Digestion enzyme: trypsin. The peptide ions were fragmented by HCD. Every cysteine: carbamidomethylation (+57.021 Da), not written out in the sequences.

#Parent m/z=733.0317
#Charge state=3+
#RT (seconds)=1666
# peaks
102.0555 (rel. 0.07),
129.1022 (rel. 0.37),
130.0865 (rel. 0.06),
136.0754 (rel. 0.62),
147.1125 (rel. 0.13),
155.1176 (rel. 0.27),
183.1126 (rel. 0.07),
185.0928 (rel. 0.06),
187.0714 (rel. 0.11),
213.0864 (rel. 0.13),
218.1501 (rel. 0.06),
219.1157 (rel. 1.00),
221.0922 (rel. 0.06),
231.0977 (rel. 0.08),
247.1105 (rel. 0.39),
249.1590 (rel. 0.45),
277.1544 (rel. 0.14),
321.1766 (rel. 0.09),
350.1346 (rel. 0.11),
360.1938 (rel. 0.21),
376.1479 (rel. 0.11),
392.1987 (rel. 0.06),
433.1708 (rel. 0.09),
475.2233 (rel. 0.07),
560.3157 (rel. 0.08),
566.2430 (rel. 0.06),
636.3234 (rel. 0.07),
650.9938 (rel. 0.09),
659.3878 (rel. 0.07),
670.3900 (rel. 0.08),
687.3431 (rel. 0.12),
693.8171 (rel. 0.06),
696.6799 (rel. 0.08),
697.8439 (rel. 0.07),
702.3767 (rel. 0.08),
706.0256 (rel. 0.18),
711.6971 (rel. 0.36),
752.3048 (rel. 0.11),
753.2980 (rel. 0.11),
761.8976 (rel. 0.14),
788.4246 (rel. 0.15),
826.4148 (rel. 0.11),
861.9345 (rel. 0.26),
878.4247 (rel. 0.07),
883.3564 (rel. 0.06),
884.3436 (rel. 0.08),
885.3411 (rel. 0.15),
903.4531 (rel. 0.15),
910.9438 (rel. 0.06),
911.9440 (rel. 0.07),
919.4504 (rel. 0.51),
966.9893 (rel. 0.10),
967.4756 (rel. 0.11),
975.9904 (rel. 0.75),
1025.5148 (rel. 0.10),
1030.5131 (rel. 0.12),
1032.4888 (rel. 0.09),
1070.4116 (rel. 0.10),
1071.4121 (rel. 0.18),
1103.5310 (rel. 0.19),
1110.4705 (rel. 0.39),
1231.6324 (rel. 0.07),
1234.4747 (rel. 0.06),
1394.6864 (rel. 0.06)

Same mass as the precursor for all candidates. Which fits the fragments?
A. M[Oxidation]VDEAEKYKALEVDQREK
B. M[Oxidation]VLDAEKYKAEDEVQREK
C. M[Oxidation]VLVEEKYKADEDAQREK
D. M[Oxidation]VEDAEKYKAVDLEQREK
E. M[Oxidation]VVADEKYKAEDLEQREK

The answer is M[Oxidation]VLDAEKYKAEDEVQREK, option B.

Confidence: near certain
Fragment assignments:
- 147.1125: y1+
- 560.3157: y4+
- 659.3878: y5+
- 788.4246: y6+
- 903.4531: y7+
- 1032.4888: y8+
- 1103.5310: y9+
- 1231.6324: y10+
- 1394.6864: y11+
- 697.8439: y11++
- 761.8976: y12++
- 826.4148: y13++
- 861.9345: y14++
- 919.4504: y15++
- 975.9904: y16++
- 650.9938: y16+++
- 1025.5148: y17++
- 247.1105: b2+
- 360.1938: b3+
- 475.2233: b4+
- 129.1022: y1-H2O+
- 130.0865: y1-NH3+
- 910.9438: y15-NH3++
- 966.9893: y16-H2O++
- 967.4756: y16-NH3++
- 183.1126: b2-CH4SO+
- 219.1157: a2+
- 711.6971: p-CH4SO+++
- 187.0714: int. DA
- 102.0555: imm E
- 136.0754: imm Y